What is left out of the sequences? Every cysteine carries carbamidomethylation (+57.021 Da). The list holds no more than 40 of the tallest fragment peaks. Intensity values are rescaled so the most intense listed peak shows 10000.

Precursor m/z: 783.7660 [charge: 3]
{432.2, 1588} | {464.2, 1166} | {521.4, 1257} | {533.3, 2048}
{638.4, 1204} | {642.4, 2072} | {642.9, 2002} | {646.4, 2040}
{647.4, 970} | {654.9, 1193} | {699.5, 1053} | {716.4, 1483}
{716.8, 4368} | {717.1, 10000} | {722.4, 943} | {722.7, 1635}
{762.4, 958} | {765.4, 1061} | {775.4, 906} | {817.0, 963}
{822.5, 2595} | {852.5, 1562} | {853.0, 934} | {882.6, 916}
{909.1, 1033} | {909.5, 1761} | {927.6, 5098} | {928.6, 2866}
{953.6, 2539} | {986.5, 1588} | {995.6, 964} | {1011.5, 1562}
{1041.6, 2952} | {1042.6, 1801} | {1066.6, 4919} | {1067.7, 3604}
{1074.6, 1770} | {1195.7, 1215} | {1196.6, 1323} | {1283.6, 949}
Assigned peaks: y4 at 432.2, y5 at 533.3, y6 at 646.4, y9 at 927.6, y10 at 1041.6, y10(2+) at 521.4, y12 at 1283.6, y12(2+) at 642.4, b6 at 638.4, b8 at 822.5, b9 at 953.6, b10 at 1066.6, b11 at 1195.7, b12(2+) at 654.9, b15(2+) at 817.0, b16(2+) at 852.5, b17(2+) at 909.1, y6 isotope at 647.4, y9 isotope at 928.6, y10 isotope at 1042.6, b10 isotope at 1067.7
Suggested sequence: LAPQLDALMIEINPLALTAEGR
Estimated probability: 99%
Molecular formula: C104H177N27O32S
Theoretical neutral mass: 2348.2774 Da
Precursor error: -0.5 ppm
Explained intensity: 55%
Observed mass: 2348.276 Da

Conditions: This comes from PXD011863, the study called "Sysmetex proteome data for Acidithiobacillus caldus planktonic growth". Organism(s): Acidithiobacillus caldus. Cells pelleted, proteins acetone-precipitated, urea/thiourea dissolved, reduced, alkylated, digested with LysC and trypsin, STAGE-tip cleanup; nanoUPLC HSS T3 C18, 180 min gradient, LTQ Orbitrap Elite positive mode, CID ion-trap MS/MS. Sample details: material: planktonic cells. Digestion: trypsin. Instrument for these spectra: LTQ Orbitrap Elite. Fragment masses are of low resolution, good to about 0.5 m/z.